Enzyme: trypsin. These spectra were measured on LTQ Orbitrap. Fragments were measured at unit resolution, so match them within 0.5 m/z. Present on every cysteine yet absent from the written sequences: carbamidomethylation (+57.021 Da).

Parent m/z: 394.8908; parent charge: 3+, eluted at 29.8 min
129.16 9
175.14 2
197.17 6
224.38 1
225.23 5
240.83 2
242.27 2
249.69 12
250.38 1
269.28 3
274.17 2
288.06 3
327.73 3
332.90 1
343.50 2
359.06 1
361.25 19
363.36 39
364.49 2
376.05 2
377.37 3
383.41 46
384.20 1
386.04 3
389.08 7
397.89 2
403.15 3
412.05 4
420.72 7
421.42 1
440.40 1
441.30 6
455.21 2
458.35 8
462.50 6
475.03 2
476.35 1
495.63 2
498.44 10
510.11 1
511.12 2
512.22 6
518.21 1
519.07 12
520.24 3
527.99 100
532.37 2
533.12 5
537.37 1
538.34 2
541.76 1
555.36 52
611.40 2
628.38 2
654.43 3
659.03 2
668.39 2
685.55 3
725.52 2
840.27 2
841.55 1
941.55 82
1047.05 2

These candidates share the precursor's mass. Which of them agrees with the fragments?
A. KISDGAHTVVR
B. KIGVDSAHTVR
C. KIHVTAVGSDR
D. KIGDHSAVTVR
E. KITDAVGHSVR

It's E: KITDAVGHSVR.

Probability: 99%
Explained peaks:
274.17,y2
361.25,y3
498.44,y4
249.69,y4^2
555.36,y5
654.43,y6
327.73,y6^2
363.36,y7^2
420.72,y8^2
941.55,y9
527.99,y10^2
458.35,b4
685.55,b7
519.07,y10-H2O^2
225.23,b2-NH3
441.30,b4-NH3
611.40,b6-NH3
668.39,b7-NH3
389.08,precursor-H2O^3